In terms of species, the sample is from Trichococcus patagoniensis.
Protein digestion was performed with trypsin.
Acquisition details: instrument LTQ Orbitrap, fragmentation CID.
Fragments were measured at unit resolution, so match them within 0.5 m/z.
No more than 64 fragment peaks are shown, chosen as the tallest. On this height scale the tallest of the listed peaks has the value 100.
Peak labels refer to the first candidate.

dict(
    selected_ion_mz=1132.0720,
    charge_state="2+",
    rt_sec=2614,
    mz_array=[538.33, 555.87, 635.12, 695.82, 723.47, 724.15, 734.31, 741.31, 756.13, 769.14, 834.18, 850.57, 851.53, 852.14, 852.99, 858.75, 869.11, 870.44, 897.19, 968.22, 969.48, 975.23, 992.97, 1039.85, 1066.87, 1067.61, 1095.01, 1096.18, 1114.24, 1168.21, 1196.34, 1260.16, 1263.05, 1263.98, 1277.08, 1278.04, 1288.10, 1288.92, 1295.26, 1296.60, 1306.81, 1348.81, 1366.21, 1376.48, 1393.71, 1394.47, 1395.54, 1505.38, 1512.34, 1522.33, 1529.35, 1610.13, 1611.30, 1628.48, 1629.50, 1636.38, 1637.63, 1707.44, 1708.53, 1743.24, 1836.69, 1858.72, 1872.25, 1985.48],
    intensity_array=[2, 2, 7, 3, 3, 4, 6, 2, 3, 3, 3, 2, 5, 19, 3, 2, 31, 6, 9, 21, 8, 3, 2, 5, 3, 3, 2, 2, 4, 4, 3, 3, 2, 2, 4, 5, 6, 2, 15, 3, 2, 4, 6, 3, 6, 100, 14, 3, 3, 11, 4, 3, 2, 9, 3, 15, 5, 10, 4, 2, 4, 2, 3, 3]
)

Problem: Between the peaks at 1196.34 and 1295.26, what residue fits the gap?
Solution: The gap comes to 98.92. The residue that fits is valine (V), residue mass 99.07.

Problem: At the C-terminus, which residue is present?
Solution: The residue is lysine (K).

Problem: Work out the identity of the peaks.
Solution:
y5: 635.12
y6 +V: 734.31
y7 +Y: 897.19
y8 +A: 968.22
y12: 1394.47
y13 +Q: 1522.33
y14 +N: 1636.38
y15 +A: 1707.44
y16 +E: 1836.69
y17++ +I: 975.23
y18++ +E: 1039.85
b5: 555.87
b8 +ANQ: 869.11
b11 +PET: 1196.34
b12 +V: 1295.26
b13 +A: 1366.21
b14 +Y: 1529.35
b15 +V: 1628.48
b18 +DEL: 1985.48
y12-H2O: 1376.48
y13-NH3: 1505.38
b7-NH3: 724.15
b8-NH3: 852.14
b14-NH3: 1512.34
b8-NH3 isotope: 852.99
y12 isotope: 1395.54
b15 isotope: 1629.50
y15 isotope: 1708.53

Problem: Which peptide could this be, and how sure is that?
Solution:
1) IAEIEANQPETVAYVDELMK: 99%

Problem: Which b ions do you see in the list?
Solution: b5, b8, b11, b12, b13, b14, b15 and b18.

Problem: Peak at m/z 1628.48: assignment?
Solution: You are looking at b15 at m/z 1628.48, which corresponds to the first 15 residues (IAEIEANQPETVAYV), charge 1+.